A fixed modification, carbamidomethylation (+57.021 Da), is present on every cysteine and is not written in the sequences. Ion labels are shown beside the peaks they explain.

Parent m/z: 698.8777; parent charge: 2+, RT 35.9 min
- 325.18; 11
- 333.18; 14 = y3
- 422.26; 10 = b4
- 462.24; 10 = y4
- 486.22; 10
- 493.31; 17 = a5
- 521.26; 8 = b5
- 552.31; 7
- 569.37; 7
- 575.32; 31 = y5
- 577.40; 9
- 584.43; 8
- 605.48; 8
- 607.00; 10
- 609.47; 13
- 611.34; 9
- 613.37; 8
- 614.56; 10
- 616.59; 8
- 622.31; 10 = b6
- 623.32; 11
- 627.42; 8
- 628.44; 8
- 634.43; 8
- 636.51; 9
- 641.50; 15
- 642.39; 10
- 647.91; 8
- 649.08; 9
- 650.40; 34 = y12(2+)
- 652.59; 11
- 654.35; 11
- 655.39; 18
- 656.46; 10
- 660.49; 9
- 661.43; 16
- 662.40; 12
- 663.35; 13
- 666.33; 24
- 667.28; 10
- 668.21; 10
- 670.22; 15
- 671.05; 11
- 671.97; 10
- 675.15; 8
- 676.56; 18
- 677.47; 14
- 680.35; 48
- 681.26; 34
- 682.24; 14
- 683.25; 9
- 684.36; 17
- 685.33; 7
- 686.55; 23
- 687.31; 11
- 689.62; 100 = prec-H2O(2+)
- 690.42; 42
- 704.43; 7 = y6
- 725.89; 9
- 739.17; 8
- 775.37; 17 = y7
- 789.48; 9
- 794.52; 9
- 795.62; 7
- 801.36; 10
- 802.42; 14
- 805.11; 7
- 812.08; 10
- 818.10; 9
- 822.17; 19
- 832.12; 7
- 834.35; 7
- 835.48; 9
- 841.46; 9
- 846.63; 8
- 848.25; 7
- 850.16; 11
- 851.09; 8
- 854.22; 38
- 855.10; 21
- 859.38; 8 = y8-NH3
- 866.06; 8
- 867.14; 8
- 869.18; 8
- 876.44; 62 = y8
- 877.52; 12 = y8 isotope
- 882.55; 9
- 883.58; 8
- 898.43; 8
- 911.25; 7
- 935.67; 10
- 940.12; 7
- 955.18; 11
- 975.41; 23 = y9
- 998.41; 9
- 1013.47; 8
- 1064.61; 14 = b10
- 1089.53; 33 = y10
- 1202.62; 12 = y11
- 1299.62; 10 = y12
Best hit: PPLNVTAEIEGTR (99%)
Modifications: none; Monoisotopic mass: 1395.7358 Da; Error: +3.6 ppm; Backbone bonds with an ion: 10 of 12; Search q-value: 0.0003; Observed mass: 1395.741 Da

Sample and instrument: Sample details: run type: standard; material: synthetic tryptic peptide pool. Recorded with CID fragmentation (instrument: Orbitrap Fusion ETD). Expect fragment mass errors of up to 0.5 m/z. The sample consists of synthetic peptides.